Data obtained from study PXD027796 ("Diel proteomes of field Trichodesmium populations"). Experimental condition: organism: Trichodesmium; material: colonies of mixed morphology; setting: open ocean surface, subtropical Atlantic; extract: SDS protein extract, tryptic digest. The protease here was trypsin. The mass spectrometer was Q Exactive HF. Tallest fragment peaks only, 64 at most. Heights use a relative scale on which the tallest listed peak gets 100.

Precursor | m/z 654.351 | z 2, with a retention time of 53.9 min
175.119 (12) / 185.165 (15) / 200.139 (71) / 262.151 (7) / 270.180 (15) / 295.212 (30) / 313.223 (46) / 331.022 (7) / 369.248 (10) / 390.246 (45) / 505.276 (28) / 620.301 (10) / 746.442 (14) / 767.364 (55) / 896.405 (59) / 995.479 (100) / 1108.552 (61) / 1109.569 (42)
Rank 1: AKIVEFDDKSR
Certainty: firm, 99%
Competing matches: none
Modified residues: none
Elemental formula: C57H94N16O19
Explained intensity: 84%
Measured neutral mass: 1306.687 Da
Residues the ladder does not order: A1-K2
Ion assignments: [(175.119, "y1"), (200.139, "b2"), (262.151, "y2"), (295.212, "b3-H2O"), (313.223, "b3"), (390.246, "y3"), (505.276, "y4"), (620.301, "y5"), (767.364, "y6"), (896.405, "y7"), (995.479, "y8"), (1108.552, "y9")]